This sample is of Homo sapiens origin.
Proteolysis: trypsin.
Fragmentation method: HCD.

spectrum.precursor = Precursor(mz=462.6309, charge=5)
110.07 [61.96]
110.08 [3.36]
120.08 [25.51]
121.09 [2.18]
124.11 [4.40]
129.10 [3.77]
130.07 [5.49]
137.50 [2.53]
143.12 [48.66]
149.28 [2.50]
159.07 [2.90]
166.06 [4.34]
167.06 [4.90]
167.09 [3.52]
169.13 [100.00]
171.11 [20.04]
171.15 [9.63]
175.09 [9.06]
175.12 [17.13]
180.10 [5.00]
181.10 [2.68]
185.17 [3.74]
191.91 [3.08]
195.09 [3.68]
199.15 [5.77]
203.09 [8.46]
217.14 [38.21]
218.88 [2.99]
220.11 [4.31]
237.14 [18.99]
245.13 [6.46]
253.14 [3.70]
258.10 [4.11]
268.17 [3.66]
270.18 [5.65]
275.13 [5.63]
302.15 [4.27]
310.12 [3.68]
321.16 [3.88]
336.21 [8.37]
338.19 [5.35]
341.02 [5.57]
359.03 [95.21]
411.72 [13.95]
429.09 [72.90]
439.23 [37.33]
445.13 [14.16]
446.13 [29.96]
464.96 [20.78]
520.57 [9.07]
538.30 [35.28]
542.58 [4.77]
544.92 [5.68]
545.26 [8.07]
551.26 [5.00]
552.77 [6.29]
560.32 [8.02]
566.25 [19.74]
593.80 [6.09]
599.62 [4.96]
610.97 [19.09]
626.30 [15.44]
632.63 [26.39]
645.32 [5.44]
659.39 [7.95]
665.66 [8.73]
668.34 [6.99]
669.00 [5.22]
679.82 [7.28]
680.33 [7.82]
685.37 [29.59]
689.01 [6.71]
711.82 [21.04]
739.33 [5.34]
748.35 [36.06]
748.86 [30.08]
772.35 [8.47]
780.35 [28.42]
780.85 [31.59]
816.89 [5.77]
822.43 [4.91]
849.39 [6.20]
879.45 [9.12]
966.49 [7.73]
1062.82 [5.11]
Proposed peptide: LMAVVVHHGDM[+15.9949]HSGHFVTYR, very strong
Formula: C102H153N31O27S2
Monoisotopic mass: 2308.0994 Da
Explained intensity: 40%
Bonds covered: 12 of 19
Measured neutral mass: 2308.118 Da
Stretches of unproven order: L1-M2, A3-V6, G9-H12
Peak identities: {"y1": 175.12, "y2": 338.19, "y3": 439.23, "y4": 538.30, "y5": 685.37, "y6": 822.43, "y6(2+)": 411.72, "y7": 879.45, "y8": 966.49, "y12(2+)": 711.82, "y13(2+)": 780.35, "y13(3+)": 520.57, "y14(3+)": 566.25, "y18(3+)": 689.01, "b2": 245.13, "y2-NH3": 321.16, "y5-NH3": 668.34, "y12-CH4SO(2+)": 679.82, "y13-CH4SO(2+)": 748.35, "a2": 217.14, "AVV internal": 270.18, "MAV internal": 302.15, "HGD internal": 310.12, "VVH internal": 336.21, "immonium H": 110.07, "immonium F": 120.08, "y12-CH4SO(2+) 13C": 680.33, "y13(2+) 13C": 780.85}